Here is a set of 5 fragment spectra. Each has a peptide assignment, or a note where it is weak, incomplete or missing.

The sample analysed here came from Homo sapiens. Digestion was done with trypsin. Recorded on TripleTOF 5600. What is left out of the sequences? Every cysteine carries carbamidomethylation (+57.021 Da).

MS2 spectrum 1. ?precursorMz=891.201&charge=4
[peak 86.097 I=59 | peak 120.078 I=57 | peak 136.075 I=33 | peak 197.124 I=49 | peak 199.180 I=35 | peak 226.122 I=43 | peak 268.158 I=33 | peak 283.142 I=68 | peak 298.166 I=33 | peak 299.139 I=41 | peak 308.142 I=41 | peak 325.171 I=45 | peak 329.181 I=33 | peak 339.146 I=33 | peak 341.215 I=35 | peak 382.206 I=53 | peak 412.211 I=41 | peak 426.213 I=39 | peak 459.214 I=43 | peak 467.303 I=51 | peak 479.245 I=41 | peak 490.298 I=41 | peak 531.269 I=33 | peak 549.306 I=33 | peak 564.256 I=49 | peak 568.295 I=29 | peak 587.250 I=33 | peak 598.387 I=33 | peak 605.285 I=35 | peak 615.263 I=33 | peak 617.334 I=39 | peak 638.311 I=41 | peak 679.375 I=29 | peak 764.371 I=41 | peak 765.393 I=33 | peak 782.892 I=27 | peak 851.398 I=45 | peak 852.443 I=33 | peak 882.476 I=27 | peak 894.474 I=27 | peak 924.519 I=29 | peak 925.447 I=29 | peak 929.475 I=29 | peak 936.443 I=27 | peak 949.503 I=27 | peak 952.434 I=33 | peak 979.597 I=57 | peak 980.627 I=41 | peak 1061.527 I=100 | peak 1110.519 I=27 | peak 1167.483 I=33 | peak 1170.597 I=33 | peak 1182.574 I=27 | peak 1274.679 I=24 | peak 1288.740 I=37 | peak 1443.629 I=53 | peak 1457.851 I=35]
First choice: LDLPSNLPGLILTSEHCNEGVQLPLSSLSQDSK
Conf.: 60%
Fragment ions:
[peak 86.097 I=59 "immonium L/I" | peak 120.078 I=57 "?" | peak 136.075 I=33 "?" | peak 197.124 I=49 "?" | peak 199.180 I=35 "?" | peak 226.122 I=43 "?" | peak 268.158 I=33 "?" | peak 283.142 I=68 "?" | peak 298.166 I=33 "?" | peak 299.139 I=41 "?" | peak 308.142 I=41 "?" | peak 325.171 I=45 "?" | peak 329.181 I=33 "?" | peak 339.146 I=33 "?" | peak 341.215 I=35 "?" | peak 382.206 I=53 "?" | peak 412.211 I=41 "?" | peak 426.213 I=39 "?" | peak 459.214 I=43 "y4-H2O+" | peak 467.303 I=51 "?" | peak 479.245 I=41 "?" | peak 490.298 I=41 "?" | peak 531.269 I=33 "y10++" | peak 549.306 I=33 "?" | peak 564.256 I=49 "y5+" | peak 568.295 I=29 "?" | peak 587.250 I=33 "?" | peak 598.387 I=33 "?" | peak 605.285 I=35 "?" | peak 615.263 I=33 "?" | peak 617.334 I=39 "?" | peak 638.311 I=41 "?" | peak 679.375 I=29 "?" | peak 764.371 I=41 "y7+" | peak 765.393 I=33 "?" | peak 782.892 I=27 "?" | peak 851.398 I=45 "y8+" | peak 852.443 I=33 "?" | peak 882.476 I=27 "?" | peak 894.474 I=27 "?" | peak 924.519 I=29 "?" | peak 925.447 I=29 "?" | peak 929.475 I=29 "?" | peak 936.443 I=27 "?" | peak 949.503 I=27 "?" | peak 952.434 I=33 "?" | peak 979.597 I=57 "?" | peak 980.627 I=41 "?" | peak 1061.527 I=100 "y10+" | peak 1110.519 I=27 "?" | peak 1167.483 I=33 "?" | peak 1170.597 I=33 "?" | peak 1182.574 I=27 "?" | peak 1274.679 I=24 "?" | peak 1288.740 I=37 "?" | peak 1443.629 I=53 "?" | peak 1457.851 I=35 "?"]

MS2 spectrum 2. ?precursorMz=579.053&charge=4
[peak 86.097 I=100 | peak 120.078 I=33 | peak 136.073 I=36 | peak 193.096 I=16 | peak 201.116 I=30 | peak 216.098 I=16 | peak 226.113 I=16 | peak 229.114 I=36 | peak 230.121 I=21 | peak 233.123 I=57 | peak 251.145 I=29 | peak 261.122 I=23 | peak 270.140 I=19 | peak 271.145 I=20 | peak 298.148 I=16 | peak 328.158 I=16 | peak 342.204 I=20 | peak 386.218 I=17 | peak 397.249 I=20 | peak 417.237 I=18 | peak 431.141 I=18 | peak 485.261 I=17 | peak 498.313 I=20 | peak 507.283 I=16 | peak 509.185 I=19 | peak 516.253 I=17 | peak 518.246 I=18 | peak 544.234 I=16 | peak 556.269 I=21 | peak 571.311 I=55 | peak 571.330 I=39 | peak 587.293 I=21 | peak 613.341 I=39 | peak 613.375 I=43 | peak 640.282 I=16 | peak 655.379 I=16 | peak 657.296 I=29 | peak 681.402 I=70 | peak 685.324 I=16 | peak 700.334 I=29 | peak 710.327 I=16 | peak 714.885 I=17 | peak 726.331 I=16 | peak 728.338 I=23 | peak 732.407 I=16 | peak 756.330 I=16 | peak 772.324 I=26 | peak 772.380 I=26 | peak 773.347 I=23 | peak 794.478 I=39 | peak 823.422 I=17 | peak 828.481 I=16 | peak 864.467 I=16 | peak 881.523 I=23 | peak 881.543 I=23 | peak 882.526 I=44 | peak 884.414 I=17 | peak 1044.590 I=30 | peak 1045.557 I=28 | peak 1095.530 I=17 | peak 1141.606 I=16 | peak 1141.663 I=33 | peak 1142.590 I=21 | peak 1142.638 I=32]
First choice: LDLSNNDISSLPYSLGNLHLK
Conf.: 90%
Calculated mass: 2312.2012 Da; Matched intensity: 27%
Fragment ions:
[peak 86.097 I=100 "immonium L/I" | peak 120.078 I=33 "?" | peak 136.073 I=36 "immonium Y" | peak 193.096 I=16 "?" | peak 201.116 I=30 "?" | peak 216.098 I=16 "?" | peak 226.113 I=16 "?" | peak 229.114 I=36 "b2+" | peak 230.121 I=21 "?" | peak 233.123 I=57 "?" | peak 251.145 I=29 "?" | peak 261.122 I=23 "?" | peak 270.140 I=19 "?" | peak 271.145 I=20 "?" | peak 298.148 I=16 "?" | peak 328.158 I=16 "?" | peak 342.204 I=20 "b3+" | peak 386.218 I=17 "?" | peak 397.249 I=20 "y3+" | peak 417.237 I=18 "?" | peak 431.141 I=18 "?" | peak 485.261 I=17 "?" | peak 498.313 I=20 "?" | peak 507.283 I=16 "?" | peak 509.185 I=19 "?" | peak 516.253 I=17 "?" | peak 518.246 I=18 "?" | peak 544.234 I=16 "?" | peak 556.269 I=21 "?" | peak 571.311 I=55 "?" | peak 571.330 I=39 "y10++" | peak 587.293 I=21 "?" | peak 613.341 I=39 "?" | peak 613.375 I=43 "?" | peak 640.282 I=16 "b6-NH3+" | peak 655.379 I=16 "?" | peak 657.296 I=29 "?" | peak 681.402 I=70 "y6+" | peak 685.324 I=16 "?" | peak 700.334 I=29 "?" | peak 710.327 I=16 "?" | peak 714.885 I=17 "y13++" | peak 726.331 I=16 "?" | peak 728.338 I=23 "?" | peak 732.407 I=16 "?" | peak 756.330 I=16 "?" | peak 772.324 I=26 "?" | peak 772.380 I=26 "?" | peak 773.347 I=23 "?" | peak 794.478 I=39 "y7+" | peak 823.422 I=17 "?" | peak 828.481 I=16 "?" | peak 864.467 I=16 "?" | peak 881.523 I=23 "y8+" | peak 881.543 I=23 "?" | peak 882.526 I=44 "?" | peak 884.414 I=17 "?" | peak 1044.590 I=30 "y9+" | peak 1045.557 I=28 "?" | peak 1095.530 I=17 "?" | peak 1141.606 I=16 "?" | peak 1141.663 I=33 "?" | peak 1142.590 I=21 "?" | peak 1142.638 I=32 "?"]

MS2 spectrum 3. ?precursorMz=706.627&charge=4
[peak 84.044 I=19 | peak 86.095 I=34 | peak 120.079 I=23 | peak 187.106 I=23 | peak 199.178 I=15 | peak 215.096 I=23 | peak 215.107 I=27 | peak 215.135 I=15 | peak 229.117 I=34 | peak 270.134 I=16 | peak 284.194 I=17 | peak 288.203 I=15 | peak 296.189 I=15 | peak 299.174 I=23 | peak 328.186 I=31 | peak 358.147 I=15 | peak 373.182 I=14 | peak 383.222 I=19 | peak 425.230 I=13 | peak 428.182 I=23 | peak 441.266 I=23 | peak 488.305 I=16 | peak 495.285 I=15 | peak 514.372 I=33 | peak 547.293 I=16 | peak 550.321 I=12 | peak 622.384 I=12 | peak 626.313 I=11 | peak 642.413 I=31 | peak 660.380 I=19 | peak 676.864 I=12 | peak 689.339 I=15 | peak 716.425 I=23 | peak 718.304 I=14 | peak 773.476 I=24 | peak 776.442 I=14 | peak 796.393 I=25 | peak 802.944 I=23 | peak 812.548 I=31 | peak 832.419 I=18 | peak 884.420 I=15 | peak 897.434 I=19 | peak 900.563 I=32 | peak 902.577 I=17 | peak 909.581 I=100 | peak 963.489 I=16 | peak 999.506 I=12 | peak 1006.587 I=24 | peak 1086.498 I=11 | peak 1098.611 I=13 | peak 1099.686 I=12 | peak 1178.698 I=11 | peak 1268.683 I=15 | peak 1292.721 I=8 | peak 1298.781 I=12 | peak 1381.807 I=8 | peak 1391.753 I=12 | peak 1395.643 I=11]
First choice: VEEASPGRPSSVDTLLSPTALIDSILR
Conf.: 60%
Fragment ions:
[peak 84.044 I=19 "immonium E-H2O" | peak 86.095 I=34 "immonium L/I" | peak 120.079 I=23 "?" | peak 187.106 I=23 "?" | peak 199.178 I=15 "?" | peak 215.096 I=23 "?" | peak 215.107 I=27 "?" | peak 215.135 I=15 "?" | peak 229.117 I=34 "b2+" | peak 270.134 I=16 "?" | peak 284.194 I=17 "?" | peak 288.203 I=15 "y2+" | peak 296.189 I=15 "?" | peak 299.174 I=23 "?" | peak 328.186 I=31 "?" | peak 358.147 I=15 "?" | peak 373.182 I=14 "?" | peak 383.222 I=19 "?" | peak 425.230 I=13 "?" | peak 428.182 I=23 "?" | peak 441.266 I=23 "?" | peak 488.305 I=16 "?" | peak 495.285 I=15 "?" | peak 514.372 I=33 "?" | peak 547.293 I=16 "?" | peak 550.321 I=12 "?" | peak 622.384 I=12 "?" | peak 626.313 I=11 "?" | peak 642.413 I=31 "?" | peak 660.380 I=19 "?" | peak 676.864 I=12 "?" | peak 689.339 I=15 "?" | peak 716.425 I=23 "y6+" | peak 718.304 I=14 "?" | peak 773.476 I=24 "?" | peak 776.442 I=14 "?" | peak 796.393 I=25 "?" | peak 802.944 I=23 "?" | peak 812.548 I=31 "?" | peak 832.419 I=18 "?" | peak 884.420 I=15 "?" | peak 897.434 I=19 "?" | peak 900.563 I=32 "y8+" | peak 902.577 I=17 "?" | peak 909.581 I=100 "?" | peak 963.489 I=16 "?" | peak 999.506 I=12 "?" | peak 1006.587 I=24 "?" | peak 1086.498 I=11 "?" | peak 1098.611 I=13 "?" | peak 1099.686 I=12 "?" | peak 1178.698 I=11 "?" | peak 1268.683 I=15 "b25++" | peak 1292.721 I=8 "?" | peak 1298.781 I=12 "y12+" | peak 1381.807 I=8 "?" | peak 1391.753 I=12 "?" | peak 1395.643 I=11 "b14-NH3+"]

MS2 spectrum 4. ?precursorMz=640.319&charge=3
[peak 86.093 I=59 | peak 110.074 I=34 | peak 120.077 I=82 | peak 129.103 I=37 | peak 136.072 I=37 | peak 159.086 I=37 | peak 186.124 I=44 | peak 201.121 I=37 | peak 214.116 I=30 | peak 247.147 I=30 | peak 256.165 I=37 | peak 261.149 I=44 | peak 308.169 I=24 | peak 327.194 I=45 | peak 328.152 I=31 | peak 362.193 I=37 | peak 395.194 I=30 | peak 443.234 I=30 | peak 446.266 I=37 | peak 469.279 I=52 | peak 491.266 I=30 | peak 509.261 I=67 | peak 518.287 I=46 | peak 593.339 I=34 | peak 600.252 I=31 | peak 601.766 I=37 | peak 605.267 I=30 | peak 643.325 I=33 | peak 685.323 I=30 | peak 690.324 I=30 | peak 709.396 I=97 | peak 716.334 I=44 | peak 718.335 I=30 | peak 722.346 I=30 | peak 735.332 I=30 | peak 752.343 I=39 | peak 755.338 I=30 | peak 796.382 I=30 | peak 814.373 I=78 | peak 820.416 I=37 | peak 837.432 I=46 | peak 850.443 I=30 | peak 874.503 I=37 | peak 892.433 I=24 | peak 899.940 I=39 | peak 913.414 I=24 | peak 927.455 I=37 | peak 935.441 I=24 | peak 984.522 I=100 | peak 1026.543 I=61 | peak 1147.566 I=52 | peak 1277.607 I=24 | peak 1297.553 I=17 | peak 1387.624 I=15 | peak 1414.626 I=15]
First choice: NVLAASSEYFQSLFTNK
Conf.: 90%
Calculated mass: 1917.9472 Da; Matched intensity: 40%
Fragment ions:
[peak 86.093 I=59 "immonium L/I" | peak 110.074 I=34 "?" | peak 120.077 I=82 "?" | peak 129.103 I=37 "y1-H2O+" | peak 136.072 I=37 "?" | peak 159.086 I=37 "?" | peak 186.124 I=44 "a2+" | peak 201.121 I=37 "?" | peak 214.116 I=30 "b2+" | peak 247.147 I=30 "?" | peak 256.165 I=37 "internal LAA" | peak 261.149 I=44 "y2+" | peak 308.169 I=24 "?" | peak 327.194 I=45 "?" | peak 328.152 I=31 "?" | peak 362.193 I=37 "?" | peak 395.194 I=30 "?" | peak 443.234 I=30 "?" | peak 446.266 I=37 "?" | peak 469.279 I=52 "b5+" | peak 491.266 I=30 "y4-H2O+" | peak 509.261 I=67 "y4+" | peak 518.287 I=46 "?" | peak 593.339 I=34 "?" | peak 600.252 I=31 "?" | peak 601.766 I=37 "?" | peak 605.267 I=30 "?" | peak 643.325 I=33 "b7+" | peak 685.323 I=30 "?" | peak 690.324 I=30 "?" | peak 709.396 I=97 "y6+" | peak 716.334 I=44 "?" | peak 718.335 I=30 "?" | peak 722.346 I=30 "?" | peak 735.332 I=30 "?" | peak 752.343 I=39 "y13-H2O++" | peak 755.338 I=30 "b8-NH3+" | peak 796.382 I=30 "?" | peak 814.373 I=78 "?" | peak 820.416 I=37 "y7-NH3+" | peak 837.432 I=46 "y7+" | peak 850.443 I=30 "?" | peak 874.503 I=37 "?" | peak 892.433 I=24 "?" | peak 899.940 I=39 "?" | peak 913.414 I=24 "?" | peak 927.455 I=37 "?" | peak 935.441 I=24 "b9+" | peak 984.522 I=100 "y8+" | peak 1026.543 I=61 "?" | peak 1147.566 I=52 "y9+" | peak 1277.607 I=24 "?" | peak 1297.553 I=17 "?" | peak 1387.624 I=15 "?" | peak 1414.626 I=15 "?"]

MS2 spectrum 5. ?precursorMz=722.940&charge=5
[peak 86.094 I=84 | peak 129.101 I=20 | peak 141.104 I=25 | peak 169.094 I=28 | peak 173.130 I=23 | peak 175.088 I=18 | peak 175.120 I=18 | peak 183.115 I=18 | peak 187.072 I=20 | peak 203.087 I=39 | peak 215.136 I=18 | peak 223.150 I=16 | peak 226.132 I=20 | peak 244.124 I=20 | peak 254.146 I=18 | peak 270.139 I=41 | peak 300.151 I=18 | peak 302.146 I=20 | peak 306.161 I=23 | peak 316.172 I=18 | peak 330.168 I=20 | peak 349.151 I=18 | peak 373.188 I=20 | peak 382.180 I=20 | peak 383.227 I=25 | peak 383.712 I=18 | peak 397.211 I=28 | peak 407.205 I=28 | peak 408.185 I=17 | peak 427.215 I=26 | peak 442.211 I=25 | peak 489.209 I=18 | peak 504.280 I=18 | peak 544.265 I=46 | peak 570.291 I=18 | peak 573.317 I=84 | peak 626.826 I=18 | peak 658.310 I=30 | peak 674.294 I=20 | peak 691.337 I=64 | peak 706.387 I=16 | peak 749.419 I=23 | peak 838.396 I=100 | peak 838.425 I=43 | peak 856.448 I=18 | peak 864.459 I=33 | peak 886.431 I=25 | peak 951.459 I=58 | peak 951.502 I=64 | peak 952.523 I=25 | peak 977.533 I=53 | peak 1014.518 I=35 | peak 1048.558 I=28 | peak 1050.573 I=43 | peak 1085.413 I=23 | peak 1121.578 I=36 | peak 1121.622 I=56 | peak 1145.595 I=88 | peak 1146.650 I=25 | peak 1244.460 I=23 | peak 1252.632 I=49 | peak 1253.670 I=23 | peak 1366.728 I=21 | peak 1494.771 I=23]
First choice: ISSIQATTAAGSGHPTSCCSAAEIMAVLFFHTMR
Conf.: 90%
Calculated mass: 3609.6837 Da; Matched intensity: 39%
Fragment ions:
[peak 86.094 I=84 "immonium L/I" | peak 129.101 I=20 "?" | peak 141.104 I=25 "?" | peak 169.094 I=28 "?" | peak 173.130 I=23 "a2+" | peak 175.088 I=18 "?" | peak 175.120 I=18 "y1+" | peak 183.115 I=18 "b2-H2O+" | peak 187.072 I=20 "?" | peak 203.087 I=39 "?" | peak 215.136 I=18 "?" | peak 223.150 I=16 "?" | peak 226.132 I=20 "?" | peak 244.124 I=20 "?" | peak 254.146 I=18 "?" | peak 270.139 I=41 "?" | peak 300.151 I=18 "?" | peak 302.146 I=20 "?" | peak 306.161 I=23 "y2+" | peak 316.172 I=18 "internal IMA" | peak 330.168 I=20 "?" | peak 349.151 I=18 "?" | peak 373.188 I=20 "?" | peak 382.180 I=20 "?" | peak 383.227 I=25 "b4-H2O+" | peak 383.712 I=18 "?" | peak 397.211 I=28 "?" | peak 407.205 I=28 "y3+" | peak 408.185 I=17 "?" | peak 427.215 I=26 "?" | peak 442.211 I=25 "?" | peak 489.209 I=18 "?" | peak 504.280 I=18 "?" | peak 544.265 I=46 "y4+" | peak 570.291 I=18 "?" | peak 573.317 I=84 "?" | peak 626.826 I=18 "y10++" | peak 658.310 I=30 "?" | peak 674.294 I=20 "?" | peak 691.337 I=64 "y5+" | peak 706.387 I=16 "?" | peak 749.419 I=23 "?" | peak 838.396 I=100 "y6+" | peak 838.425 I=43 "?" | peak 856.448 I=18 "b9-NH3+" | peak 864.459 I=33 "?" | peak 886.431 I=25 "?" | peak 951.459 I=58 "?" | peak 951.502 I=64 "y7+" | peak 952.523 I=25 "?" | peak 977.533 I=53 "?" | peak 1014.518 I=35 "?" | peak 1048.558 I=28 "?" | peak 1050.573 I=43 "y8+" | peak 1085.413 I=23 "?" | peak 1121.578 I=36 "y9+" | peak 1121.622 I=56 "?" | peak 1145.595 I=88 "b13+" | peak 1146.650 I=25 "?" | peak 1244.460 I=23 "?" | peak 1252.632 I=49 "y10+" | peak 1253.670 I=23 "?" | peak 1366.728 I=21 "?" | peak 1494.771 I=23 "y12+"]